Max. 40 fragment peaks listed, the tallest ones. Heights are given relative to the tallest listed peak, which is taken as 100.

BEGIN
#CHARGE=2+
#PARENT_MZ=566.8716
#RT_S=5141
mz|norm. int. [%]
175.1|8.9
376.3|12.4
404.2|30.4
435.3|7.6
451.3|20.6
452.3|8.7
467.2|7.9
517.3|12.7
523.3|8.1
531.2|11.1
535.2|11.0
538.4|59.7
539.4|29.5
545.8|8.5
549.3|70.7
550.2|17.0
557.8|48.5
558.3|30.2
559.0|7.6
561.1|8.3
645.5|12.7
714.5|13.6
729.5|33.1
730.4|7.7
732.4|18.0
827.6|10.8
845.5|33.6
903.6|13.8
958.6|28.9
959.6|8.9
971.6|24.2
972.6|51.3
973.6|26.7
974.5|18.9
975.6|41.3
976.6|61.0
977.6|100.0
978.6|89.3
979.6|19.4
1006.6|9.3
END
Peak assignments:
| m/z | ion |
|---|---|
| 175.1 | y1+ |
| 729.5 | y6+ |
| 404.2 | b1+ |
| 517.3 | b2+ |
| 645.5 | b3+ |
| 732.4 | b4+ |
| 845.5 | b5+ |
| 958.6 | b6+ |
| 714.5 | b4-H2O+ |
| 376.3 | a1+ |
| 557.8 | p-H2O++ |
| 730.4 | y6+ isotope |
| 959.6 | b6+ isotope |
First choice: [TMTpro]-VLQSLLR
Probability correct: 0.99
PTMs: a TMTpro tag on the N-terminus
Elemental formula: C45[13C]7H94N12[15N]2O13
Calculated monoisotopic mass: 1131.7300 Da
Precursor mass error: -1.2 ppm
Share of listed intensity explained: 26%
Species: Homo sapiens

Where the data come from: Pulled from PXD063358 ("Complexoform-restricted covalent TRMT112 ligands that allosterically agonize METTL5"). The sample originates from Homo sapiens. Sample conditions: strain: Ramos; material: cells; extract: streptavidin enrichment of probe-labelled proteins (protein-directed ABPP); method: TMT multiplex, MS3, Orbitrap; multiplexed conditions: DMSO or competitors FWG-1A, FWG-1B, FWG-2A, FWG-2B (50 µM, 3 h) followed by alkyne probes FWG-3A, FWG-3B, FWG-4A, FWG-4B (10 µM, 1 h); fraction: 01. The sample was digested using trypsin. Method used for fragmentation: CID. Fragments were measured at unit resolution, so match them within 0.5 m/z.